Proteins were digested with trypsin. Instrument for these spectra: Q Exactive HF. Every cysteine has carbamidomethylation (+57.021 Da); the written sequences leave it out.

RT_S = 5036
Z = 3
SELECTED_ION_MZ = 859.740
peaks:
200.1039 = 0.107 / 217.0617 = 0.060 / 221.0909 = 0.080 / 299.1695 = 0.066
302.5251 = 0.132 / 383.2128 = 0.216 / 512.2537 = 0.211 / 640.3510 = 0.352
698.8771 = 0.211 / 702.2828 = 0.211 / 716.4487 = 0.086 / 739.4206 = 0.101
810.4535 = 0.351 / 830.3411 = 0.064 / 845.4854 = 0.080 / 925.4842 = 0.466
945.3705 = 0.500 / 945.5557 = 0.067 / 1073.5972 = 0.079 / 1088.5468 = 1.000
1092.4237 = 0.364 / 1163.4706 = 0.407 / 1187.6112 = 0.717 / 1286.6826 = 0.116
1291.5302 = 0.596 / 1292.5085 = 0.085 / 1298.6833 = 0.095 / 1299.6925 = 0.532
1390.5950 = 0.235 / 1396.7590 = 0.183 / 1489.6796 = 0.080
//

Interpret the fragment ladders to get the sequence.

Precursor m/z 859.740, charge 3+, neutral mass 2576.198 Da.

The y-ion series, read from the C-terminus, with a start of 19.018 (water plus a proton):
y ion 383.2128: +364.1950 = a gap of unknown composition
y ion 512.2537: +129.0409 = E
y ion 640.3510: +128.0973 = K
y ion 739.4206: +99.0696 = V
y ion 810.4535: +71.0329 = A
y ion 925.4842: +115.0307 = D
y ion 1088.5468: +163.0626 = Y
y ion 1187.6112: +99.0644 = V
y ion 1286.6826: +99.0714 = V
Subtracting the last y ion from MH+: 1290.52 = a gap of unknown composition

For the b series, read from the N-terminus and start from a proton (1.007):
b ion 702.2828: +701.2755 = a gap of unknown composition
b ion 830.3411: +128.0583 = Q
b ion 945.3705: +115.0294 = D
b ion 1092.4237: +147.0532 = F
b ion 1163.4706: +71.0469 = A
b ion 1291.5302: +128.0596 = Q
b ion 1390.5950: +99.0648 = V
b ion 1489.6796: +99.0846 = V

Reading, N- to C-terminus: (701.2755 Da)QDFAQVVYDAVKE(364.1950 Da) (unresolved stretches are given as masses).

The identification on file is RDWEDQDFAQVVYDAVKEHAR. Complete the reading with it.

701.2755 Da is RDWED, whose residues add up to 701.277.
364.1950 Da is HAR, whose residues add up to 364.197.
Whole peptide: calculated 2576.204 Da, measured 2576.198.

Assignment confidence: 0.99
Fragment assignments:
383.2128 → y_3
512.2537 → y_4
640.3510 → y_5
739.4206 → y_6
810.4535 → y_7
925.4842 → y_8
1088.5468 → y_9
1187.6112 → y_10
1286.6826 → y_11
702.2828 → b_5
830.3411 → b_6
945.3705 → b_7
1092.4237 → b_8
1163.4706 → b_9
1291.5302 → b_10
1390.5950 → b_11
1489.6796 → b_12
698.8771 → y_12-H2O++
200.1039 → AQ internal
299.1695 → AQV internal